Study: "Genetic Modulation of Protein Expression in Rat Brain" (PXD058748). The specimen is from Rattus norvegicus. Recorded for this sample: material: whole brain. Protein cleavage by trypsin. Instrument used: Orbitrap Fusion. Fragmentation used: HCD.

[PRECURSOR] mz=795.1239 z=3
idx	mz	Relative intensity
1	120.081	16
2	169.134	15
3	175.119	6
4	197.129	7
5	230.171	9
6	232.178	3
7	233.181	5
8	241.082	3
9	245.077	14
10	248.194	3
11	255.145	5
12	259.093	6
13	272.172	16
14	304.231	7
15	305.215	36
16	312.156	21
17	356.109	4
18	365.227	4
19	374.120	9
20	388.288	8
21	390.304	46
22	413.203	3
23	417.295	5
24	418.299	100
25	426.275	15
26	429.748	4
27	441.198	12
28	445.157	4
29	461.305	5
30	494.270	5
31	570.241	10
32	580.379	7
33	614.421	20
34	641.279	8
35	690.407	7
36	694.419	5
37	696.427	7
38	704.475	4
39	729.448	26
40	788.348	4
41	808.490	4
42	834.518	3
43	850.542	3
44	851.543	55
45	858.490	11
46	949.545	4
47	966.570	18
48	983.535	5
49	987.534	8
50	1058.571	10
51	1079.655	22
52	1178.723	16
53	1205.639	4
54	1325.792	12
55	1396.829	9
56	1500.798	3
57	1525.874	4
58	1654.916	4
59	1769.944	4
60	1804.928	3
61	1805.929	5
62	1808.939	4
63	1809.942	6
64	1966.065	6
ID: (tmtpro)-LPVDEEAFVIDFK(tmtpro)PR
Confidence: firm
Modified residues: a TMTpro tag on the N-terminus and a TMTpro tag on K13
Elemental formula: C99[13C]14H177N21[15N]4O30
Calculated monoisotopic mass: 2382.3444 Da
Matched intensity: 86%
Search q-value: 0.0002
Taxon: Rattus norvegicus
Peak labels: 175.12: y1 | 272.17: y2 | 704.48: y3 | 851.54: y4 | 426.28: y4^2 | 966.57: y5 | 1079.66: y6 | 1178.72: y7 | 1325.79: y8 | 1396.83: y9 | 1525.87: y10 | 1654.92: y11 | 1769.94: y12 | 1966.07: y14 | 983.54: y14^2 | 418.30: b1 | 614.42: b3 | 729.45: b4 | 858.49: b5 | 987.53: b6 | 1058.57: b7 | 1205.64: b8 | 255.15: y2-17 | 834.52: y4-17 | 949.55: y5-17 | 690.41: y9-17^2 | 390.30: a1 | 169.13: PV-28 internal | 197.13: PV internal | 241.08: EE-18 internal | 245.08: DE internal | 259.09: EE internal | 312.16: PVD internal | 356.11: DEE-18 internal | 374.12: DEE internal | 441.20: PVDE internal | 445.16: DEEA internal | 570.24: PVDEE internal | 580.38: FK(tmtpro) internal | 641.28: PVDEEA internal | 808.49: IDFK(tmtpro) internal | 120.08: immonium F | 305.22: cleaved tag